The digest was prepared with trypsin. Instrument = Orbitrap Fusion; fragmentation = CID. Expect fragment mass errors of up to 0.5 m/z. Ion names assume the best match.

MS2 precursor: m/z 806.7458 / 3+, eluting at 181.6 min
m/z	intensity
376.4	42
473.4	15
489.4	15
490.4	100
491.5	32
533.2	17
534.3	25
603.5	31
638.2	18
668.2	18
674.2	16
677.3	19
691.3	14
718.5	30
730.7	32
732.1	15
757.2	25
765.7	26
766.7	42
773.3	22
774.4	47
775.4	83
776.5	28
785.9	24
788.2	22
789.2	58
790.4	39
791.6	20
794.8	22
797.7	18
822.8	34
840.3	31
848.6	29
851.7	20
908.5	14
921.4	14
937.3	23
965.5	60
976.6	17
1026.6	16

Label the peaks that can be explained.
- y(1) +K[+229.1629], 376.4
- y(2) +N, 490.4
- y(3) +I, 603.5
- y(4) +D, 718.5
- y(5) +G, 775.4
- y(10)^2, 668.2
- b(6), 691.3
- b(8) +VM, 921.4
- b(12)^2, 730.7
- b(14)^2 +AL, 822.8
- b(16)^2 +GD, 908.5
- b(7)-NH3, 773.3
- y(2) isotope, 491.5
- y(5) isotope, 776.5

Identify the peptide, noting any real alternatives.
LDYNNAVMYDFLALGDINK[+229.1629]
Assignment confidence: very strong, 99%
Alternative assignments: none

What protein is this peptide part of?
Protein FAM234A (Fam234a, Q8C0Z1), residues 84 to 102.

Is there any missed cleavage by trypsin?
None present.

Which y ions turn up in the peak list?
y1, y2, y3, y4, y5 and y10.

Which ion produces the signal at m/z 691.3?
The identity of the m/z 691.3 peak is b(6): the first 6 residues (LDYNNA), charge 1+.